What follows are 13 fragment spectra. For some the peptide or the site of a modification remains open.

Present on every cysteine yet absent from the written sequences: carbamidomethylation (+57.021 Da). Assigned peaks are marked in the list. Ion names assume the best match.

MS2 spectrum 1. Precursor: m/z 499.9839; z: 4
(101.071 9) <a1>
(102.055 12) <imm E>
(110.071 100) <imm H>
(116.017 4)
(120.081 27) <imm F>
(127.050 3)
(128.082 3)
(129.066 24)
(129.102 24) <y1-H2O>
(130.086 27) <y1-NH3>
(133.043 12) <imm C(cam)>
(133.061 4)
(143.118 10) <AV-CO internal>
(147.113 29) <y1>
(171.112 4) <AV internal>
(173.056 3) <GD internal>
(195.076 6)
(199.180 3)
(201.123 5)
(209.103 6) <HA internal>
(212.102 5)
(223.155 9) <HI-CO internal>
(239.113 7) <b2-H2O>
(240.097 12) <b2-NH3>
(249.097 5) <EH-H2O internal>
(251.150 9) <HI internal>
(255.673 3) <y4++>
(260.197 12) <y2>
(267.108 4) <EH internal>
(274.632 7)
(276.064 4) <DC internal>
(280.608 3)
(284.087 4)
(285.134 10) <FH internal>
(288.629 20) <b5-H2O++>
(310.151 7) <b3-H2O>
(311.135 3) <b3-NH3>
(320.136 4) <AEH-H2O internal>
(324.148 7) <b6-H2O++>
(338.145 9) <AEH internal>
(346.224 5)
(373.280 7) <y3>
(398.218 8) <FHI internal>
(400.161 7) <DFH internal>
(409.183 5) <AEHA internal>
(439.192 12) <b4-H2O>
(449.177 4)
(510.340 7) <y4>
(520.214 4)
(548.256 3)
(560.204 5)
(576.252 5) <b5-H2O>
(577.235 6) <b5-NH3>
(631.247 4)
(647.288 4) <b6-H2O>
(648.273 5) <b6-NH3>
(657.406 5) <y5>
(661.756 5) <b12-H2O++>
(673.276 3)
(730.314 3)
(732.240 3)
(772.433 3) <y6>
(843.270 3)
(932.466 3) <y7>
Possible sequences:
* QQAEHAVEGDCDFHILK, probability 0.90
Mass error: -2.2 ppm | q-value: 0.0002 | Neutral mass: 1995.906 Da

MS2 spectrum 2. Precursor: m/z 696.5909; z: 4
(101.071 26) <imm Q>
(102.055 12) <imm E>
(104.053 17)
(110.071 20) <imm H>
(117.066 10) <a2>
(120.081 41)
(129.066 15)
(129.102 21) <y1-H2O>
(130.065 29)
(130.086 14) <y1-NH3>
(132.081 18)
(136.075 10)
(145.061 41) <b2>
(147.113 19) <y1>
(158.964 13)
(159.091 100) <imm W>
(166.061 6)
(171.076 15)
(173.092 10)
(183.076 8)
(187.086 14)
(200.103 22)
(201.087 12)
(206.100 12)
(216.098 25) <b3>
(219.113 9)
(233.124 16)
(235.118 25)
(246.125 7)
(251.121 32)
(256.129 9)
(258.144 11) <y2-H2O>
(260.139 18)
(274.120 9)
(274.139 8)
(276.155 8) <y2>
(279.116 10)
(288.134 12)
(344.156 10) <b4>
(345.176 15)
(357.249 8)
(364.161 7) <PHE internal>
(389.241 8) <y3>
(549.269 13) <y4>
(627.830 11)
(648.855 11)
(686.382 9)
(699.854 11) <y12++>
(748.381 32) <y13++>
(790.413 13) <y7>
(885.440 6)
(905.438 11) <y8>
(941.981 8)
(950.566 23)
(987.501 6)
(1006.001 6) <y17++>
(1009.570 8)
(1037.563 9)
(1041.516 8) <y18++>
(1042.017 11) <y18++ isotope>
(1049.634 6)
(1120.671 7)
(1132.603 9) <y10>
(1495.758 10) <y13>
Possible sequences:
* SGAQATWAELSWPHEKVDGALCLEK, probability 0.99
Mass error: -1.4 ppm | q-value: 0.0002 | Neutral mass: 2782.334 Da

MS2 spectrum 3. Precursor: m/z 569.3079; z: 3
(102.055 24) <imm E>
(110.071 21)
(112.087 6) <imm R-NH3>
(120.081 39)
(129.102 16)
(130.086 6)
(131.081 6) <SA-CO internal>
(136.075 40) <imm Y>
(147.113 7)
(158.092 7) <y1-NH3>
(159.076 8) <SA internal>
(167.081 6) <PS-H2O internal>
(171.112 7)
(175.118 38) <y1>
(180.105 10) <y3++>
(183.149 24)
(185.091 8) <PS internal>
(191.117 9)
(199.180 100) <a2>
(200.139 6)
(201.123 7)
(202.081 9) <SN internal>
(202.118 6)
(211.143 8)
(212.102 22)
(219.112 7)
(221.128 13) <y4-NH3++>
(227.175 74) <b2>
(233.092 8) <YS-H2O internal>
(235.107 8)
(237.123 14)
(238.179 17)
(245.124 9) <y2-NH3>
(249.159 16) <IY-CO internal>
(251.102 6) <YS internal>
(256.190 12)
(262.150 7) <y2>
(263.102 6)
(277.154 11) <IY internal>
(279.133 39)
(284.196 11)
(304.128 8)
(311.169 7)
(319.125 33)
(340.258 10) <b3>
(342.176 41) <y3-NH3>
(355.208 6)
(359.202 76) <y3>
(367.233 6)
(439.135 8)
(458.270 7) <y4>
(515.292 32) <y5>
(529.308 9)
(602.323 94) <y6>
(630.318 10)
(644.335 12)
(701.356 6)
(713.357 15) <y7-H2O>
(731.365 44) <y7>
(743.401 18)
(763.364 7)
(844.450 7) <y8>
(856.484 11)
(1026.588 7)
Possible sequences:
* LLIYSASNLESGVPSR, probability 0.99
Mass error: -1.6 ppm | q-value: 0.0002 | Neutral mass: 1704.902 Da

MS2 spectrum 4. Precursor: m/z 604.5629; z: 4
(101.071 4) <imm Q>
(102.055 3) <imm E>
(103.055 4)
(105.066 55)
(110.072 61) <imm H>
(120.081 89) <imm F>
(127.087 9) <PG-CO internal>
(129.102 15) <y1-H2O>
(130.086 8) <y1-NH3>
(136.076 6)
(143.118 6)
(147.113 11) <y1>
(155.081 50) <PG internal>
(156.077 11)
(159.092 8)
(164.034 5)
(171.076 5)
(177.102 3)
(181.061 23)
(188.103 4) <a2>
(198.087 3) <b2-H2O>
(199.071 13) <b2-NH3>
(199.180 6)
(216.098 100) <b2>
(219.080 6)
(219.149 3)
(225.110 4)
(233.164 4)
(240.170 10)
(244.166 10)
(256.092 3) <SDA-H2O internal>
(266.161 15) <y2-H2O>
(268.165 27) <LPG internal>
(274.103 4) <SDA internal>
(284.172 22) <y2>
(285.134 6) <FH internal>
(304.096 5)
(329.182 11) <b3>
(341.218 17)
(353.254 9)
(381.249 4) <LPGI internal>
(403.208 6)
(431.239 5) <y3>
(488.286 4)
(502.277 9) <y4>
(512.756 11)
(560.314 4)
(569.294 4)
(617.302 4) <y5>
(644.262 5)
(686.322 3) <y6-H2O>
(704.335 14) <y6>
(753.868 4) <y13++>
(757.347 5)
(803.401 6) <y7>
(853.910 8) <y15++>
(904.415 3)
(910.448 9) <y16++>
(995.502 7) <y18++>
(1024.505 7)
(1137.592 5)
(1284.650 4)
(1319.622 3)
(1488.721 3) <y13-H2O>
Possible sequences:
* SQLPGIIAEGRDDLFVSDAFHK, probability 0.99
Mass error: -0.2 ppm | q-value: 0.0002 | Neutral mass: 2414.222 Da

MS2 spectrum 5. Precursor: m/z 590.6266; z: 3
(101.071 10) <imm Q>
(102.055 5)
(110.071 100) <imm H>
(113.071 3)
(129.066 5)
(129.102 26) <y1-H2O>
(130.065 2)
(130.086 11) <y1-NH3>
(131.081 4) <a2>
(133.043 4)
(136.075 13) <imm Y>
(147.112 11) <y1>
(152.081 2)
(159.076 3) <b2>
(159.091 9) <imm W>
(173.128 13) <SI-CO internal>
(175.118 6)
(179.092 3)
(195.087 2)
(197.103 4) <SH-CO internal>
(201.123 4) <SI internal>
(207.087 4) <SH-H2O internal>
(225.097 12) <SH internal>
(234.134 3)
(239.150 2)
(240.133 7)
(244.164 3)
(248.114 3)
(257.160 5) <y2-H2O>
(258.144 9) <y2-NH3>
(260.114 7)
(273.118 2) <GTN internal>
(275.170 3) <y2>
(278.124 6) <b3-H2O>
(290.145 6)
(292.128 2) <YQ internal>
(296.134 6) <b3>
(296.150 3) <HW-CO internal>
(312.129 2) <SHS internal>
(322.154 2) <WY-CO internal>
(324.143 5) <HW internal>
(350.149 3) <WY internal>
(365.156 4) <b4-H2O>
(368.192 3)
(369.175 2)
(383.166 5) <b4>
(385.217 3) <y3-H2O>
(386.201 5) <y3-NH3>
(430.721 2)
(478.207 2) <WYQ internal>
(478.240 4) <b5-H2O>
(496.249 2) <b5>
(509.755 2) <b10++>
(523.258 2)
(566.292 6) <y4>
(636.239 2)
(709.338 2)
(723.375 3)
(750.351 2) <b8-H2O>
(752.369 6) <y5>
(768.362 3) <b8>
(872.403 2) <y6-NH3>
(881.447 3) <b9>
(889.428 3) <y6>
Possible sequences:
* ASHSIGTNLHWYQQK, probability 0.99
Mass error: -3.7 ppm | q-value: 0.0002 | Neutral mass: 1768.858 Da

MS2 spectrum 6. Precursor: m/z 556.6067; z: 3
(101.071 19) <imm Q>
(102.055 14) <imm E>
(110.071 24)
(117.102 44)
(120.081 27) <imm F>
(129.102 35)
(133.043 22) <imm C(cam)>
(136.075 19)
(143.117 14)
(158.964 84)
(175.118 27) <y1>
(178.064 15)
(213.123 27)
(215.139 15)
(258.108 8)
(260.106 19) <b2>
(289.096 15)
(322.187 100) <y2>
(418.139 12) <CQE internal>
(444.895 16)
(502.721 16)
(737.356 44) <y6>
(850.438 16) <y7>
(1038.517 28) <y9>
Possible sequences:
* VCQELSTLGKDDFR, probability 0.90
Mass error: -0.1 ppm | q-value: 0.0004 | Neutral mass: 1666.798 Da

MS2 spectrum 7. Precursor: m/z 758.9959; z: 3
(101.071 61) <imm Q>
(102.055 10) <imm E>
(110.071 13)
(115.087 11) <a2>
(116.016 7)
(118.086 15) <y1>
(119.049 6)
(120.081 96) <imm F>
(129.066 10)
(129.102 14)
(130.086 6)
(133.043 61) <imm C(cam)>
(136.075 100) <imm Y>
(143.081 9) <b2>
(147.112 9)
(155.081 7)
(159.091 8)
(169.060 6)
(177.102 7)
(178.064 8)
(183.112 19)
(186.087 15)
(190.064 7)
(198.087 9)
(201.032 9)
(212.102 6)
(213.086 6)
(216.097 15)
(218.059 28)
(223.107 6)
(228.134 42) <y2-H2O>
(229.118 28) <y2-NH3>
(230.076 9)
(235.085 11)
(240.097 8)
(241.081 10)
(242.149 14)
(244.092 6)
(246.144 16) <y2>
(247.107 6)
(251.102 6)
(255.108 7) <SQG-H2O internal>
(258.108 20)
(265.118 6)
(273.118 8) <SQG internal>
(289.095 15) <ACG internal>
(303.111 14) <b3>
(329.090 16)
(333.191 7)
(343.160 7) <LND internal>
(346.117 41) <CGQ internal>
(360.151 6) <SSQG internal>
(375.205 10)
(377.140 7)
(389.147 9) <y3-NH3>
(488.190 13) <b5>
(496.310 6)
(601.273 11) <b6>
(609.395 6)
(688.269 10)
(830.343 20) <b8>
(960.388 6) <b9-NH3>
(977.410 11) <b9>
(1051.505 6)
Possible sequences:
* AACGQLNDFLQEYSSQGCQV, probability 0.90
Mass error: -1.0 ppm | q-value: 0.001 | Neutral mass: 2273.966 Da

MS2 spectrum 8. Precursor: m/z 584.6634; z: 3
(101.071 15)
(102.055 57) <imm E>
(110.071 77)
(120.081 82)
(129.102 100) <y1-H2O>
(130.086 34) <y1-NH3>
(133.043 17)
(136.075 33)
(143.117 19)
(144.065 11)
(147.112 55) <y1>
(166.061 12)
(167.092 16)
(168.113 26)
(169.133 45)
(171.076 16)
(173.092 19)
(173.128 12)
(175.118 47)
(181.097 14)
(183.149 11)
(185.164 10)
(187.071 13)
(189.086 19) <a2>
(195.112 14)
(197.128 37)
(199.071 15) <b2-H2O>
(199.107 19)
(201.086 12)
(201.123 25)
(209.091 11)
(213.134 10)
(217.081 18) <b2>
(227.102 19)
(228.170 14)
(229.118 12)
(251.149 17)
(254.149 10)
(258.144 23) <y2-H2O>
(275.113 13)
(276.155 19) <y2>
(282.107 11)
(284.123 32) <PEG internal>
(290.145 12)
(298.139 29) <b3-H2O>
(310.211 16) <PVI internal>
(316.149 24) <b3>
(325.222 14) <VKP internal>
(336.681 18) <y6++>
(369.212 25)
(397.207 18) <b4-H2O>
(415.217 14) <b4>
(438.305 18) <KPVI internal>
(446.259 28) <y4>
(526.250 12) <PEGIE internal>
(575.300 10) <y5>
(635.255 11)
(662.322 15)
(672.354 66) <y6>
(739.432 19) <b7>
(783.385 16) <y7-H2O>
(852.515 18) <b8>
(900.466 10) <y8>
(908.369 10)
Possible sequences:
* DTVVKPVIVEPEGIEK, probability 0.99
Mass error: -1.9 ppm | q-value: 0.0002 | Neutral mass: 1750.968 Da

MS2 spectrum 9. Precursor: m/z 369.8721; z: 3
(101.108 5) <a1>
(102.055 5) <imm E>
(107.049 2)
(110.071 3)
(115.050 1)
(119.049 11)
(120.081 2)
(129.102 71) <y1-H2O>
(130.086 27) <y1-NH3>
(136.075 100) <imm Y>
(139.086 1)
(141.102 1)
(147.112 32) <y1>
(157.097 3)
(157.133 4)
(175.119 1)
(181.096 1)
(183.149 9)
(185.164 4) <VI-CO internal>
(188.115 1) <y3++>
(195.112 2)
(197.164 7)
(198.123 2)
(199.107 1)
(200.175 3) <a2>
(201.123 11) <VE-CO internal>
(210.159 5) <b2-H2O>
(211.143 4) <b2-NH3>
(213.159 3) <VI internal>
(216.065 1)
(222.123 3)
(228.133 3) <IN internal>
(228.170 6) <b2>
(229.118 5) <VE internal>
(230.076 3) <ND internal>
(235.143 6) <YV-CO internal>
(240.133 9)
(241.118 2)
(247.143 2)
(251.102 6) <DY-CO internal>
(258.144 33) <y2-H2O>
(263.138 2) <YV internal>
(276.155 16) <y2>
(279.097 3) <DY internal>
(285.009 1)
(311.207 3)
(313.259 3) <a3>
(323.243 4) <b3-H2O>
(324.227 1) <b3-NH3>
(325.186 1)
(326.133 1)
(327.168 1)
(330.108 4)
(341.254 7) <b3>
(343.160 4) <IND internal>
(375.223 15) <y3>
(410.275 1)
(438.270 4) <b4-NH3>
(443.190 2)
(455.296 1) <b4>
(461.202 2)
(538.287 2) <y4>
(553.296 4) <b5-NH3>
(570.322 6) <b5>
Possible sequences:
* KVINDYVEK, probability 0.99
Mass error: -2.4 ppm | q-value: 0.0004 | Neutral mass: 1106.594 Da

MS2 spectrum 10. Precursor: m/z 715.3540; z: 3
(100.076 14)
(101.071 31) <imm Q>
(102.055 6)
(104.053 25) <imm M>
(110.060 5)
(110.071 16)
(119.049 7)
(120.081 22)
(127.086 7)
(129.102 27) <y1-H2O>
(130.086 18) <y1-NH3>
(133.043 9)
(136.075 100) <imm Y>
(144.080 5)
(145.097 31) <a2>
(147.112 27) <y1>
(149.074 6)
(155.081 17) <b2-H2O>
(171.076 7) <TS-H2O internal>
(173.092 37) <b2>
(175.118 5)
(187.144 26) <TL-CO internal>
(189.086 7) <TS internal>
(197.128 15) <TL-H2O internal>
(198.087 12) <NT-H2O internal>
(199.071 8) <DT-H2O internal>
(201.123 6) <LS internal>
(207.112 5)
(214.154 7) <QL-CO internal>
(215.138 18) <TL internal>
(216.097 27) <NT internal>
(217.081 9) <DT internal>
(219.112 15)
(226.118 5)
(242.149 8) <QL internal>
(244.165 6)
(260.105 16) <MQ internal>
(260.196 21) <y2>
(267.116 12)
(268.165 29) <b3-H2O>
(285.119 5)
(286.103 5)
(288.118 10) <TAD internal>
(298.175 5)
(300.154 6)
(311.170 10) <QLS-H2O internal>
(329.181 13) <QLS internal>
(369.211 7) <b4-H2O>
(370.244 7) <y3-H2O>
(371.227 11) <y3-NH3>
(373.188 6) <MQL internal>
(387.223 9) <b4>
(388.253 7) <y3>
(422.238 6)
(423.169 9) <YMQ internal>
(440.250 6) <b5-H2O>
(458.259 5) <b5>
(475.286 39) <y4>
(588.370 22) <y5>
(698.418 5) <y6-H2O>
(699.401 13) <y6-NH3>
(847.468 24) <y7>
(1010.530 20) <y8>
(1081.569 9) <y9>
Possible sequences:
* ATLTADTSSNTAYMQLSQLK, probability 0.99
Mass error: -3.0 ppm | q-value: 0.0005 | Neutral mass: 2143.040 Da

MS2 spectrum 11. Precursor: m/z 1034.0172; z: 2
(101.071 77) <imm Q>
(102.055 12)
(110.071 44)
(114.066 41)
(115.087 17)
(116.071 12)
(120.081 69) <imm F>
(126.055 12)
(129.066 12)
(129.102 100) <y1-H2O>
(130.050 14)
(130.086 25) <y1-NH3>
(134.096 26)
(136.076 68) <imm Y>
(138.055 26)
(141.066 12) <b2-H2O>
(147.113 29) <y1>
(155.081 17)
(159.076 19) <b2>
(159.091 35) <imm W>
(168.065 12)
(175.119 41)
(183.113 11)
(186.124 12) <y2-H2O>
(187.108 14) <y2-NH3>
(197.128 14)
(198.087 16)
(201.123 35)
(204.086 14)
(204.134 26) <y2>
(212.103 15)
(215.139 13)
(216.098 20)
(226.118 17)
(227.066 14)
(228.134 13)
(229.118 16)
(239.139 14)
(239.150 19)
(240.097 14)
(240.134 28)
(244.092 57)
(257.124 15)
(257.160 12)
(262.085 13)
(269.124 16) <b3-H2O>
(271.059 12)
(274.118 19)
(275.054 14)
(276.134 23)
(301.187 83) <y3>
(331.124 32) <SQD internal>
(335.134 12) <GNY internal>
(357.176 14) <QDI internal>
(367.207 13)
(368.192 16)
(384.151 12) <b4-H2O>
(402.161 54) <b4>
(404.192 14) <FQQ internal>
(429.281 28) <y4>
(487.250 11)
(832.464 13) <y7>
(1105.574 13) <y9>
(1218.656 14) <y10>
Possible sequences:
* ASQDIGNYLSWFQQKPGK, probability 0.99
Mass error: -1.1 ppm | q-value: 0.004 | Neutral mass: 2066.020 Da

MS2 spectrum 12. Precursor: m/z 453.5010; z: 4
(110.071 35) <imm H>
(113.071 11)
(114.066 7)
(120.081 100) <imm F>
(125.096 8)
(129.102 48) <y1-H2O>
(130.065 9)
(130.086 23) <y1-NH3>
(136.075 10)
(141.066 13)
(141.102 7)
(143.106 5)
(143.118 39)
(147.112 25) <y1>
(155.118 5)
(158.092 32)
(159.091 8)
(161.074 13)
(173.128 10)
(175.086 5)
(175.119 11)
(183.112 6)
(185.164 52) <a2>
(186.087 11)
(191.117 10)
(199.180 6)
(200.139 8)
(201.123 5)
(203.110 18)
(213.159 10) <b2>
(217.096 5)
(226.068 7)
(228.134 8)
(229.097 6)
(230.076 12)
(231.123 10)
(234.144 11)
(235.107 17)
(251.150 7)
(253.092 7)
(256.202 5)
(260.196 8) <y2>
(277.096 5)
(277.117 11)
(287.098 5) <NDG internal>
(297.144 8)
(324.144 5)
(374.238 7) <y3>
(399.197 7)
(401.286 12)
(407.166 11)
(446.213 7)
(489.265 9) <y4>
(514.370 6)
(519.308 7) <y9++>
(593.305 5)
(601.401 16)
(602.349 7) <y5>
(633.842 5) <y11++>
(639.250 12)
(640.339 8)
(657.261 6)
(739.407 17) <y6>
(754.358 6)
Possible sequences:
* VINAFNDGLKHLDNLK, probability 0.99
Mass error: +0.6 ppm | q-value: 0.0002 | Neutral mass: 1809.975 Da

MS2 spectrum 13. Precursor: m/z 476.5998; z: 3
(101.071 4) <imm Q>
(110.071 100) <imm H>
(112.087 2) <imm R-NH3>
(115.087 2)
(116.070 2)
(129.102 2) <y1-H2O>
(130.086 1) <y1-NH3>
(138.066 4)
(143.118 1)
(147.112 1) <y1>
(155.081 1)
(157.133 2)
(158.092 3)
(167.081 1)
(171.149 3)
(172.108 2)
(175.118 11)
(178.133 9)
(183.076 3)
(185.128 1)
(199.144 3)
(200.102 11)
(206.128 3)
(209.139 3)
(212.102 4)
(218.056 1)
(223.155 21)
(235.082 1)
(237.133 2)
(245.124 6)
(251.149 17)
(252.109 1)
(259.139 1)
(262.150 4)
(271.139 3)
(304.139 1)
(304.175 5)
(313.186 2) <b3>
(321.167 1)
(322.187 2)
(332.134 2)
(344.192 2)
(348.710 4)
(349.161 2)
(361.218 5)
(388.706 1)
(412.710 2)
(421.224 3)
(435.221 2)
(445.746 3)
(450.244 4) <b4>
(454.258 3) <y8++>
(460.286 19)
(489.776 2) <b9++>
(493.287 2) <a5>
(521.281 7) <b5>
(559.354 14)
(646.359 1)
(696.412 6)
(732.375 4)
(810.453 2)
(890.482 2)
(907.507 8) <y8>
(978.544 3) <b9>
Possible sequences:
* IQAHATLRSTMAK, probability 0.70
Neutral mass: 1426.778 Da

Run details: Material from Rattus norvegicus was analysed. Scent marks, urine or clitoral gland extracts diluted in 25 mM ammonium bicarbonate, in-solution trypsin digestion; nanoLC C18 (50 cm) 3-40% acetonitrile gradient, Q Exactive or Q Exactive HF, DDA top-10 HCD, label-free quantification. Proteins were cut into peptides with trypsin.